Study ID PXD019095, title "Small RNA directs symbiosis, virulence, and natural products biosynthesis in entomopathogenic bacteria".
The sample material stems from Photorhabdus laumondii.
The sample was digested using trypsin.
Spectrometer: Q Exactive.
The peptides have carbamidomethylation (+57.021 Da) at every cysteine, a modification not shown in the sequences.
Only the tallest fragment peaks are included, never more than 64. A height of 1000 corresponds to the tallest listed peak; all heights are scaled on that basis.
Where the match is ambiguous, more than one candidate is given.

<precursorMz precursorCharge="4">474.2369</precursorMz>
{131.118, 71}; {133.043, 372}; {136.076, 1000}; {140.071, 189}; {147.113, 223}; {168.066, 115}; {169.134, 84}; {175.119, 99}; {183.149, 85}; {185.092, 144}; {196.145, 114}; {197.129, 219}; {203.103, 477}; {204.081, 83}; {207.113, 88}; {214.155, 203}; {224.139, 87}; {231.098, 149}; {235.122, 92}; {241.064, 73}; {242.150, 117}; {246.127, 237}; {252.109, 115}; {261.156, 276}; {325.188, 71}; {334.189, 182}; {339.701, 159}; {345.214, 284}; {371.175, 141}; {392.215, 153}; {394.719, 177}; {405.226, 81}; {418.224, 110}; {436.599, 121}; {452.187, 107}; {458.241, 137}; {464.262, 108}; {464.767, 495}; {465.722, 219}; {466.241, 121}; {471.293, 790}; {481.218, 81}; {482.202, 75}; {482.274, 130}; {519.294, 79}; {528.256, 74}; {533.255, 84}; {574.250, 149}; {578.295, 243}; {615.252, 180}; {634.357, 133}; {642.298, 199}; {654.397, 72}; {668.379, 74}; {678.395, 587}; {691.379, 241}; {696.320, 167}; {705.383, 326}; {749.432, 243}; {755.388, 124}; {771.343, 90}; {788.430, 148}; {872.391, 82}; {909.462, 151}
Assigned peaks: 147.113 -> y_1+; 345.214 -> y_3+; 482.274 -> y_4+; 678.395 -> y_6+; 339.701 -> y_6++; 749.432 -> y_7+; 909.462 -> y_8+; 231.098 -> b_2+; 482.202 -> b_5+; 872.391 -> b_8+; 464.262 -> y_4-H2O+; 203.103 -> a_2+; 252.109 -> internal GGH; 334.189 -> internal PVH; 405.226 -> internal APVH; 528.256 -> internal HIYN; 133.043 -> imm C(cam); 136.076 -> imm Y
Best hit: TEGGHIYNLCAPVHPTK (almost certain)
PTMs: only the fixed ones | Theoretical neutral mass: 1892.9203 Da | Precursor mass error: -1.0 ppm | Share of listed intensity explained: 38% | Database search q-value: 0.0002 | Protein: NAD-dependent epimerase/dehydratase family protein (GPY51_00540, A0A6L9JDU8) | Protein's organism: Photorhabdus laumondii | Stretches of unproven order: T1-E2, G3-H5, I6-N8, P12-V13, P15-T16
Apparently also in the isolation window: HADGAYLYDVDGK, charge 3, m/z 475.22; its peaks: 418.224 -> y_4+; 452.187 -> b_5+; 533.255 -> y_5+; 615.252 -> b_6+; 696.320 -> y_6+